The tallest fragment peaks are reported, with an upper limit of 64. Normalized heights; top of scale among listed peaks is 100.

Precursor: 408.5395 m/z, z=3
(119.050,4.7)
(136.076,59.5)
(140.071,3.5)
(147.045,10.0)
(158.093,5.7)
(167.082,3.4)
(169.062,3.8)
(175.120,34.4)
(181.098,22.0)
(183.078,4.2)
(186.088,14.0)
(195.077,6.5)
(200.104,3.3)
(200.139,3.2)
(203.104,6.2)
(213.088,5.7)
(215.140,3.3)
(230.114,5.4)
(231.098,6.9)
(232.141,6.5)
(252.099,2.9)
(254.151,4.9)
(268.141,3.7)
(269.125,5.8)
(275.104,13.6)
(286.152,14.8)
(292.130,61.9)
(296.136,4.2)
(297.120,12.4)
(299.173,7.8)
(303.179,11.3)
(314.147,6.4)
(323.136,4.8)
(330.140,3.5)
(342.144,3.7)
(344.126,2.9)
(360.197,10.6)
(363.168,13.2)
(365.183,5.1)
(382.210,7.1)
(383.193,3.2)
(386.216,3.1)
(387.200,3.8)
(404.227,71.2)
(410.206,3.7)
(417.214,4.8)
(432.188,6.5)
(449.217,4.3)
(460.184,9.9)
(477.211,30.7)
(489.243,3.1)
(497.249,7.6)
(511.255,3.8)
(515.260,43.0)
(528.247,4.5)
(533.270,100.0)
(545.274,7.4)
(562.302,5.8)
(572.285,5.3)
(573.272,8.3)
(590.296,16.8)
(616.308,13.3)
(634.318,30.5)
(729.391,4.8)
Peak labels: y1 +R (175.120), y2 +Q (303.179), y3 +T (404.227), y4 +E (533.270), y5 +T (634.318), b2 +YQ (292.130), b3 +A (363.168), b4 +N (477.211), b5 +I (590.296), y1-NH3 (158.093), y2-NH3 (286.152), y3-H2O (386.216), y3-NH3 (387.200), y4-H2O (515.260), y5-H2O (616.308), y6-H2O (729.391), b2-NH3 (275.104), b4-NH3 (460.184), b5-H2O (572.285), b5-NH3 (573.272), a4 (449.217), a5 (562.302), int AN (186.088), int QA (200.104), int TE-CO (203.104), int TE-H2O (213.088), int IT (215.140), int TQ (230.114), int TE (231.098), int ANI (299.173), int QAN (314.147), imm(Y) (136.076)
Putative peptide: YQANITETQR, probability 99%
PTMs: none; Elemental formula: C51H82N16O19; Theoretical neutral mass: 1222.5942 Da; Error: +2.0 ppm; Matched intensity: 77%; Protein: Fanconi anemia group E protein (FANCE, Q9HB96); Species: Homo sapiens; Precursor neutral mass: 1222.597 Da

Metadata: Species: Homo sapiens. Proteolysis was carried out with trypsin. Precursor fragmentation: HCD.